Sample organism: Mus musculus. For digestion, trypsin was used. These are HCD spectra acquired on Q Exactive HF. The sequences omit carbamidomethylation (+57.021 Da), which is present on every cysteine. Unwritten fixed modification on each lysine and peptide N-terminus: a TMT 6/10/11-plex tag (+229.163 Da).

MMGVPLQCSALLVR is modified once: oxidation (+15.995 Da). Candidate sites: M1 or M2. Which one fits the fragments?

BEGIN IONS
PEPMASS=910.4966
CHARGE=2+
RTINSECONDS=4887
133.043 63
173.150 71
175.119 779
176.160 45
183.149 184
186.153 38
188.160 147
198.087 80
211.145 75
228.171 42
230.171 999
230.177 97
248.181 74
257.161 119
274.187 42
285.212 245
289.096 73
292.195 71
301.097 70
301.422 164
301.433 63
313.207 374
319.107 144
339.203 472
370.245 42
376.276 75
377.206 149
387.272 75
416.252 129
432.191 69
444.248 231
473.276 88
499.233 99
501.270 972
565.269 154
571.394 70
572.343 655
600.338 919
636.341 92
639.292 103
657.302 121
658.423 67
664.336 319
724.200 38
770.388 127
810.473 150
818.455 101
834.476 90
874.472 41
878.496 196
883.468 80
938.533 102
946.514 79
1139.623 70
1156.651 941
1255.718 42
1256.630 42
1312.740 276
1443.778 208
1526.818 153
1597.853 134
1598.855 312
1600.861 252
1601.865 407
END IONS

Judged by b1+ at 377.206 and y13+ at 1443.778, the fit is to M1 and not to M2. Modification site M1, peptide M[Oxidation]MGVPLQCSALLVR.

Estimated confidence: 99%
Marked peaks:
- 175.119: y1+
- 274.187: y2+
- 387.272: y3+
- 571.394: y5+
- 658.423: y6+
- 818.455: y7+
- 946.514: y8+
- 1156.651: y10+
- 1255.718: y11+
- 1312.740: y12+
- 1443.778: y13+
- 377.206: b1+
- 565.269: b3+
- 664.336: b4+
- 874.472: b6+
- 257.161: y2-NH3+
- 370.245: y3-NH3+
- 1139.623: y10-NH3+
- 444.248: b2-CH4SO+
- 501.270: b3-CH4SO+
- 600.338: b4-CH4SO+
- 810.473: b6-CH4SO+
- 938.533: b7-CH4SO+
- 1256.630: b10-CH4SO+
- 636.341: a4+
- 878.496: parent-CH4SO++
- 301.097: int. CSA-H2O
- 319.107: int. CSA
- 339.203: int. PLQ
- 432.191: int. CSAL
- 499.233: int. PLQC
- 657.302: int. PLQCSA
- 133.043: immonium C(cam)
- 230.171: intact tag